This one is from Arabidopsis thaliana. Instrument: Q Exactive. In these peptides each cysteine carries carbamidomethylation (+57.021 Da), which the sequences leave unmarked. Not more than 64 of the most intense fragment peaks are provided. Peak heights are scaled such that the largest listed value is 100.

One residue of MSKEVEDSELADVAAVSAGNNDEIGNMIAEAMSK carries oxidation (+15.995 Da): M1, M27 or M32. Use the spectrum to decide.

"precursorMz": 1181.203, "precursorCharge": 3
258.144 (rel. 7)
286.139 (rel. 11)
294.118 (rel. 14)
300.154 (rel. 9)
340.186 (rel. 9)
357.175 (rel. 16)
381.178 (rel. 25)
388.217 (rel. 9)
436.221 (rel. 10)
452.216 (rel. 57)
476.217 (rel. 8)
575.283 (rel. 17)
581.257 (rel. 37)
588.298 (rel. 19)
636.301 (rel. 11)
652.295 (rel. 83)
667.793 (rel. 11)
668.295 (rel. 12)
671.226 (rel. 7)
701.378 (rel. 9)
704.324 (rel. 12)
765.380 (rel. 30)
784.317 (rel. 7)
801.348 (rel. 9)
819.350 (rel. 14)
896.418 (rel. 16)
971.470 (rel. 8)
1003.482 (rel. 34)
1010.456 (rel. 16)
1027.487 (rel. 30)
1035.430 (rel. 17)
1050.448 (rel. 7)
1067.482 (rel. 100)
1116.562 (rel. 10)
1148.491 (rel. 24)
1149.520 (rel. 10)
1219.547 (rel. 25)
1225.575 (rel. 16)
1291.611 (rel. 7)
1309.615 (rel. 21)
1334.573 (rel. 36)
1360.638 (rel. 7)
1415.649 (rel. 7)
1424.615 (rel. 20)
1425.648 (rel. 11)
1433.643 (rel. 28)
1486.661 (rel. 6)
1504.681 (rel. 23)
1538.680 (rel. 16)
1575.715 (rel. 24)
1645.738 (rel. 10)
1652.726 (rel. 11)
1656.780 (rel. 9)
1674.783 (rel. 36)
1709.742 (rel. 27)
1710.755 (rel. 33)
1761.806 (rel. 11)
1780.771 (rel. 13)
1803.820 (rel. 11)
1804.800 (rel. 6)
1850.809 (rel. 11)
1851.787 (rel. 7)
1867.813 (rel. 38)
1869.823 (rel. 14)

The signal assigned to y4 at 452.216, y5 at 581.257 and y6 at 652.295 is compatible with M32 and not with M27. M32 fits y4 at 452.216, y6 at 652.295 and y18 at 1867.813; the alternative, M1, fails to. Localized to M32: MSKEVEDSELADVAAVSAGNNDEIGNMIAEAM(+15.99)SK.

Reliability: 99%
Peak labels: 381.178 is y3 | 452.216 is y4 | 581.257 is y5 | 652.295 is y6 | 765.380 is y7 | 896.418 is y8 | 1010.456 is y9 | 1067.482 is y10 | 1309.615 is y12 | 1538.680 is y14 | 1652.726 is y15 | 1709.742 is y16 | 1780.771 is y17 | 1867.813 is y18 | 476.217 is b4 | 575.283 is b5 | 704.324 is b6 | 819.350 is b7 | 1035.430 is b9 | 1219.547 is b11 | 1334.573 is b12 | 667.793 is b12++ | 1433.643 is b13 | 1504.681 is b14 | 1575.715 is b15 | 1674.783 is b16 | 1761.806 is b17 | 388.217 is y4-CH4SO | 588.298 is y6-CH4SO | 701.378 is y7-CH4SO | 1003.482 is y10-CH4SO | 1050.448 is y10-NH3 | 1116.562 is y11-CH4SO | 1291.611 is y12-H2O | 1360.638 is y13-CH4SO | 1803.820 is y18-CH4SO | 801.348 is b7-H2O | 1415.649 is b13-H2O | 1486.661 is b14-H2O | 1656.780 is b16-H2O | 1645.738 is b32-H2O++ | 258.144 is int. KE | 286.139 is int. ADV | 300.154 is int. LAD | 357.175 is int. ADVA | 668.295 is b12++ 13C | 1710.755 is y16 13C | 1804.800 is y18-CH4SO 13C